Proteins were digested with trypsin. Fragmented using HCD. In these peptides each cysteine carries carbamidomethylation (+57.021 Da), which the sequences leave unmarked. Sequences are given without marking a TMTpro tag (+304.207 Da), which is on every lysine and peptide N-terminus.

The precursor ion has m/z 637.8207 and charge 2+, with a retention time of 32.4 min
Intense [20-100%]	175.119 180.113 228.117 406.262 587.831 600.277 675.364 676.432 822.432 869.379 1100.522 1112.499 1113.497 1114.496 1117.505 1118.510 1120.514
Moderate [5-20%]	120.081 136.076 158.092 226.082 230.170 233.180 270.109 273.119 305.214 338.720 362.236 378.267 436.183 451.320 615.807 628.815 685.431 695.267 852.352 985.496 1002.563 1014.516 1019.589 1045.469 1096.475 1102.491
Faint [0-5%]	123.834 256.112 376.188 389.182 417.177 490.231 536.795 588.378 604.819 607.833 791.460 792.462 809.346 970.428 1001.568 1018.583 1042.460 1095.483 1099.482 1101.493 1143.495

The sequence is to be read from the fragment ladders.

The uncharged mass of the precursor at m/z 637.8207 (2+) is 1273.627 Da.

y-ion ladder, read starting at the C-terminus, from H2O plus a proton (19.018):
y1 175.119: +156.101 = R
y? 600.277: +425.158 = residues not identified by this step
y? 869.379: +269.102 = residues not identified by this step
From the final y ion to the whole peptide (MH+): 405.26 = T with the terminal +304.21

b series from the N-terminal end, starting value H+ (1.007):
b1 406.262: +405.255 = T with the terminal +304.21
b? 675.364: +269.102 = residues not identified by this step
b? 822.432: +147.068 = F
b? 985.496: +163.064 = Y
b? 1100.522: +115.026 = D
Interval from the last b ion to the full peptide (MH+ less H2O): 156.10 = R

Result: T[269.102]FYDR, incomplete where a mass is shown.

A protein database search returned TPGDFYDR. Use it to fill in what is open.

269.102 = PGD (calculated 269.101)
The peptide's calculated mass is 1273.626 Da.

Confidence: 0.98
Ion assignments: {"120.081": "F immonium", "136.076": "Y immonium", "158.092": "y1-NH3", "175.119": "y1", "270.109": "PGD internal", "273.119": "y2-NH3", "305.214": "tag ion", "378.267": "a1", "406.262": "b1", "417.177": "PGDF internal", "436.183": "y3-NH3", "600.277": "y4", "628.815": "precursor-H2O++", "675.364": "b4", "695.267": "PGDFYD internal", "822.432": "b5", "852.352": "y7-NH3", "869.379": "y7", "985.496": "b6", "1100.522": "b7"}